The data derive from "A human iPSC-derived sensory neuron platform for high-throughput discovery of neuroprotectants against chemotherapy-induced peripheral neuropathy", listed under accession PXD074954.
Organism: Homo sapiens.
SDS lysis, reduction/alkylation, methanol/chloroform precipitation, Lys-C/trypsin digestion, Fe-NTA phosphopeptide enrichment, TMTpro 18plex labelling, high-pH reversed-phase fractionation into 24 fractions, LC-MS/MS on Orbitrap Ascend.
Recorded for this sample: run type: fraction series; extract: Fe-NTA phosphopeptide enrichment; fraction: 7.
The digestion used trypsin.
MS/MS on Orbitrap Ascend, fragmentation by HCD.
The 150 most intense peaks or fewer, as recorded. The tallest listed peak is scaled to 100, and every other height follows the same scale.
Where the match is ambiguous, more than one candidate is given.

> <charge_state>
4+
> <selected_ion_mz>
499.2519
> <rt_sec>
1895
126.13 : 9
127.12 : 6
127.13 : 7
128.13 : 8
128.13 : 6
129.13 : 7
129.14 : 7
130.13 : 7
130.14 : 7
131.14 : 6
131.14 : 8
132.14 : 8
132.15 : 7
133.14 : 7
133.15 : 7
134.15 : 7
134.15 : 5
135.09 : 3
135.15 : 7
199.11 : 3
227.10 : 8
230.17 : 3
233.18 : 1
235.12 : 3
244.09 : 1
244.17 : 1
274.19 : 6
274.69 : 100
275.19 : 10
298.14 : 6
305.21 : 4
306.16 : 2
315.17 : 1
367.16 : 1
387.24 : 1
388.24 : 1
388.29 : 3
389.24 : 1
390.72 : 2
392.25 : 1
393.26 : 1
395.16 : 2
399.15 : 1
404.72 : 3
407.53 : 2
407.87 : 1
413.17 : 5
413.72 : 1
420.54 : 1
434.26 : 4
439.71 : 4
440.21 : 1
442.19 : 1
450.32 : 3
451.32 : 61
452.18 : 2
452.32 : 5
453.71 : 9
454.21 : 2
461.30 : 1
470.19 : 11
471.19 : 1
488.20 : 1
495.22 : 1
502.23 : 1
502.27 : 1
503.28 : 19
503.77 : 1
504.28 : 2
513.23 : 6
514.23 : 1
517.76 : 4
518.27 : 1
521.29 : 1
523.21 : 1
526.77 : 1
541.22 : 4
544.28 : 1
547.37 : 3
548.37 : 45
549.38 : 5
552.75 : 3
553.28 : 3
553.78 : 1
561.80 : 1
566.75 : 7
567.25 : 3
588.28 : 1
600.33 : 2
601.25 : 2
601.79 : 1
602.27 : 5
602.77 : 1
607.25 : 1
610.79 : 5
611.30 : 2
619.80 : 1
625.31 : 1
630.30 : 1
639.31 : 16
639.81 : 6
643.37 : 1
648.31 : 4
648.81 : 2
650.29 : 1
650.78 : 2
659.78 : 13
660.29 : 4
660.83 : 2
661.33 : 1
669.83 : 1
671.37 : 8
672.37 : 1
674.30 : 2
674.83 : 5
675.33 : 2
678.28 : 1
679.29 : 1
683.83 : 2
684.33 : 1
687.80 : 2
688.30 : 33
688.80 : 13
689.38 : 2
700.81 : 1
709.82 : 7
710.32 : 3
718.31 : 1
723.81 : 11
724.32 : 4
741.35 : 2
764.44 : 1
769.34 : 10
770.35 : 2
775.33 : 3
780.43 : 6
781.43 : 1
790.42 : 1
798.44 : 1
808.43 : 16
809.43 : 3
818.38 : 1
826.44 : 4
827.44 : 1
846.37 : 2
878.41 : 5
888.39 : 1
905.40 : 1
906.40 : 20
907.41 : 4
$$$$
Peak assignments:
mz,ion
126.13,tag reporter
127.12,tag reporter
127.13,tag reporter
128.13,tag reporter
128.13,tag reporter
129.13,tag reporter
129.14,tag reporter
130.13,tag reporter
130.14,tag reporter
131.14,tag reporter
131.14,tag reporter
132.14,tag reporter
132.15,tag reporter
133.14,tag reporter
133.15,tag reporter
134.15,tag reporter
134.15,tag reporter
135.15,tag reporter
199.11,int PE-28
227.10,int PE
235.12,int HP
244.09,int ADG
274.69,y2^2
275.19,y2^2+i
298.14,int PEA
305.21,tag ion
306.16,int PAH
404.72,b5-98^2
413.17,int PEAD
434.26,b1
451.32,y1
452.32,y1+i
453.71,b5^2
454.21,b5^2+i
470.19,int PEADG
471.19,int PEADG+i
502.23,b6^2
503.28,b2-98
504.28,b2-98+i
517.76,b7-98^2
518.27,b7-98^2+i
541.22,int PEADGA
548.37,y2
549.38,y2+i
553.28,b8-98^2
553.78,b8-98^2+i
566.75,b7^2
567.25,b7^2+i
600.33,b3-98
601.25,b2
602.27,b8^2
602.77,b8^2+i
610.79,b9-98^2
611.30,b9-98^2+i
639.31,b10-98^2
639.81,b10-98^2+i
650.78,b9-18^2
659.78,b9^2
660.29,b9^2+i
671.37,b4-98
672.37,b4-98+i
674.83,b11-98^2
675.33,b11-98^2+i
679.29,b10-18^2
688.30,b10^2
688.80,b10^2+i
723.81,b11^2
724.32,b11^2+i
741.35,a4
769.34,b4
770.35,b4+i
808.43,b5-98
809.43,b5-98+i
878.41,a5
888.39,b5-18
906.40,b5
907.41,b5+i
Candidate peptides:
1) [TMTpro]-ES[Phospho]PAHPEADGAPK[TMTpro] (confident, 99%)
Mods: a TMTpro tag on the N-terminus, phosphorylation on S2 and a TMTpro tag on K13
Theoretical neutral mass: 1992.9803 Da
Bond coverage: 11 of 12
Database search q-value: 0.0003
Source protein: A-kinase anchor protein 17A (AKAP17A, Q02040)
Residues: 498-510
Order taken from the database: P3-A4